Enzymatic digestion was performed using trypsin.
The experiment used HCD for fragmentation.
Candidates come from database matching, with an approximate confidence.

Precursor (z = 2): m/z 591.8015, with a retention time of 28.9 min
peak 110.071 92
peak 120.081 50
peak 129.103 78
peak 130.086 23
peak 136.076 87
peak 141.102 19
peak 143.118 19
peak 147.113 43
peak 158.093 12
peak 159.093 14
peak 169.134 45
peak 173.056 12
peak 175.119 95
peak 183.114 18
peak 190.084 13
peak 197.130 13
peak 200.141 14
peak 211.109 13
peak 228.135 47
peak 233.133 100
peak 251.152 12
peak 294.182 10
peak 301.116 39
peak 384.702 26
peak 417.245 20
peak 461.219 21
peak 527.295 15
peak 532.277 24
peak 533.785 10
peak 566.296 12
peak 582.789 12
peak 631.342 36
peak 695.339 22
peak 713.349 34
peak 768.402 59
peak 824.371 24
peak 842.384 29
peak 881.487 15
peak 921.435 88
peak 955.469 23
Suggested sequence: LNIEGSSSTFK (99%)
Modifications: none | Calculated monoisotopic mass: 1181.5928 Da | Precursor error: -3.7 ppm | Matched intensity: 31% | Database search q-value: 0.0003 | Measured neutral mass: 1181.588 Da | Residues whose order the peaks leave open: L1-N2, G5-T9
Peak annotations: F immonium = 120.081; y1-H2O = 129.103; y1-NH3 = 130.086; y1 = 147.113; a2 = 200.141; b2-NH3 = 211.109; b2 = 228.135; y2 = 294.182; y7-H2O = 695.339; y7 = 713.349; y8-H2O = 824.371; y8 = 842.384; y9 = 955.469